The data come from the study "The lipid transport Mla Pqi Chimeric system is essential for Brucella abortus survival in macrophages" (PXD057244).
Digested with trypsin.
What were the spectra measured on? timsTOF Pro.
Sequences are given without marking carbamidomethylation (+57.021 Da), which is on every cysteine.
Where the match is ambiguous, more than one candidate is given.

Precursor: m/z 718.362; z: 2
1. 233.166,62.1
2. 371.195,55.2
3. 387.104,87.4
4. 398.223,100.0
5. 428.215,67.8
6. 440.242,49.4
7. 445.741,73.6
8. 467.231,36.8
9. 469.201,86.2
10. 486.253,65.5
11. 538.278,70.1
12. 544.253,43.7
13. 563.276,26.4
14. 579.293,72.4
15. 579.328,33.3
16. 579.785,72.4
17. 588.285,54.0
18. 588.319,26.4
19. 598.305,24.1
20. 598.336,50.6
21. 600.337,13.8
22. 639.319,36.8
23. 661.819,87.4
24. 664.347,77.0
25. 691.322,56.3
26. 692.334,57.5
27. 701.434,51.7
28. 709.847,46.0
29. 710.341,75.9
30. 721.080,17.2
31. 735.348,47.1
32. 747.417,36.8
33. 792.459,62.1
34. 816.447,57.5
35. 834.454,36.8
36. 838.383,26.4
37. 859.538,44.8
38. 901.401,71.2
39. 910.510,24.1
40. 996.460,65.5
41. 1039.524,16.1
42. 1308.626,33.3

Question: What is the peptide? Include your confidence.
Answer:
1) LFHSLFATEDQK	0.98

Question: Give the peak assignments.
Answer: 233.17: a2, 398.22: b3, 467.23: b4-H2O, 579.29: y10-H2O²⁺, 579.79: y10-NH3²⁺, 588.29: y10²⁺, 598.34: b5, 661.82: y11²⁺, 691.32: y6, 709.85: precursor-NH3²⁺, 816.45: b7, 838.38: y7

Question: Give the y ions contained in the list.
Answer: y6, y7, y10 and y11.